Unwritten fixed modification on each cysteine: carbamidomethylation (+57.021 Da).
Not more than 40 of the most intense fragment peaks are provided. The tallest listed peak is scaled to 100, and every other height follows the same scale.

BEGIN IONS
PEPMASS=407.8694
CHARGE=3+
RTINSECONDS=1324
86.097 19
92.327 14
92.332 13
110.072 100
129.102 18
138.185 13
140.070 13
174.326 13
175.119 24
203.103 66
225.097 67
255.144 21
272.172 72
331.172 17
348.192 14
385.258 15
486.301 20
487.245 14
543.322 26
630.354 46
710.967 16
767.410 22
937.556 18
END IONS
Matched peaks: 175.119 = y(1)+ +R, 272.172 = y(2)+ +P, 385.258 = y(3)+ +L, 486.301 = y(4)+ +T, 543.322 = y(5)+ +G, 630.354 = y(6)+ +S, 767.410 = y(7)+ +H, 331.172 = y(9)+++ +HS, 255.144 = y(2)-NH3+, 487.245 = y(9)-H2O++, 203.103 = a(2)+, 225.097 = internal-HS, 86.097 = Imm-L/I, 110.072 = Imm-H
Leading candidate: TEHSHSGTLPR
Estimated confidence: probable, 90%
Close rivals: none found
Mods: none
Calculated mass: 1220.5898 Da
Bond coverage: 8 of 10
Protein: Integrin beta-4 (Itgb4, A2A863)
Location: 1494-1504
Organism: Mus musculus
Observed mass: 1220.586 Da

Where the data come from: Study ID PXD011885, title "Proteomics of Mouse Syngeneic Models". The specimen is from Mus musculus. Sample details: strain: 4T1; tumor type: breast cancer; extract: membrane-enriched fraction. Enzymatic digestion was performed using trypsin. Data were collected with HCD fragmentation on Q Exactive.